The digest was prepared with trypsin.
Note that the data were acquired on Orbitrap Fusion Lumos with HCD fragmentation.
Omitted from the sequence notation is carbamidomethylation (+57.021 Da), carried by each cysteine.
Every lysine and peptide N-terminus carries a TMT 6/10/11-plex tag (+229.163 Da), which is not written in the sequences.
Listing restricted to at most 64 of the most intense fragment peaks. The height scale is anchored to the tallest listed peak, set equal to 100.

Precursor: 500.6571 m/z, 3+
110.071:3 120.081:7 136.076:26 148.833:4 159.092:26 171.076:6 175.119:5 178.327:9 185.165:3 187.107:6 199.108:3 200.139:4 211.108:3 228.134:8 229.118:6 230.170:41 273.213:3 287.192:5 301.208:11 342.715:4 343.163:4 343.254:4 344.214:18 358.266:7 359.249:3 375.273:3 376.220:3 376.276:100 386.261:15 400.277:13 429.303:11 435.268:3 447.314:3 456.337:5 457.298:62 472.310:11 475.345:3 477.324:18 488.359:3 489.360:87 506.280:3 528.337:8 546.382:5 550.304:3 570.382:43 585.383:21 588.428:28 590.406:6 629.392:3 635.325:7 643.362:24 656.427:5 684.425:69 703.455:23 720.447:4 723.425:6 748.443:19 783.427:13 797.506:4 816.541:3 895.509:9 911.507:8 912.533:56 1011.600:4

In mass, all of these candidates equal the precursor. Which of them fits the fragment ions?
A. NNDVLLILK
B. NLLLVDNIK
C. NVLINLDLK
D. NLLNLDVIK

Candidate D, NLLNLDVIK. Compare the matched b and y ions: 5 for A, 6 for B, 4 for C and 12 for D.

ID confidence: 0.99
Identified fragments:
376.276 → y1+
489.360 → y2+
588.428 → y3+
703.455 → y4+
816.541 → y5+
344.214 → b1+
457.298 → b2+
570.382 → b3+
684.425 → b4+
797.506 → b5+
912.533 → b6+
1011.600 → b7+
358.266 → y1-H2O+
359.249 → y1-NH3+
895.509 → b6-NH3+
429.303 → a2+
656.427 → a4+
200.139 → internal-LN-CO
228.134 → internal-LN
229.118 → internal-LD
343.163 → internal-NLD
230.170 → whole tag